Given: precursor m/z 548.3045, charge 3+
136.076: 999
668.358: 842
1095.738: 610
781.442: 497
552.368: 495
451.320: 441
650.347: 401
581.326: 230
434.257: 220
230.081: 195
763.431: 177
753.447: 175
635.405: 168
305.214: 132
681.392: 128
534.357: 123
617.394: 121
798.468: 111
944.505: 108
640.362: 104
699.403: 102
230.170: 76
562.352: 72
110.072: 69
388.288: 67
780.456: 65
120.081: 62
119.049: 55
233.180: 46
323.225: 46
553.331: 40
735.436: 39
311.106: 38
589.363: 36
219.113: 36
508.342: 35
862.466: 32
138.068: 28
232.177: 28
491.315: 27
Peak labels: {"F immonium": 120.081, "Y immonium": 136.076, "intact tag": 305.214, "YM[Oxidation] internal": 311.106, "b1": 434.257, "y1": 451.320, "y2-H2O": 534.357, "y2": 552.368, "a2": 553.331, "b2": 581.326, "y3-CH4SO": 635.405, "a3": 640.362, "b3-H2O": 650.347, "b3": 668.358, "y3-H2O": 681.392, "y3": 699.403, "a4": 753.447, "b4-H2O": 763.431, "b4": 781.442, "y4-CH4SO": 798.468, "y4": 862.466, "b5": 944.505}
ID: [TMTpro]-EFSIYM[Oxidation]TK[TMTpro], high, 99%
Elemental formula: C63[13C]14H121N11[15N]4O21S
Error: -1.0 ppm
Intensity explained: 77%

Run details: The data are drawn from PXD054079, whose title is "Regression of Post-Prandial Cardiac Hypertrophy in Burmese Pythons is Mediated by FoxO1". Origin (species): Python bivittatus. Recorded for this sample: material: heart ventricle tissue; mixed: pooled feeding timepoints (TMT multiplex). Digested with trypsin. Data were collected on Q Exactive HF-X. Fragment peaks have been charge-reduced to 1+ wherever their charge could be determined.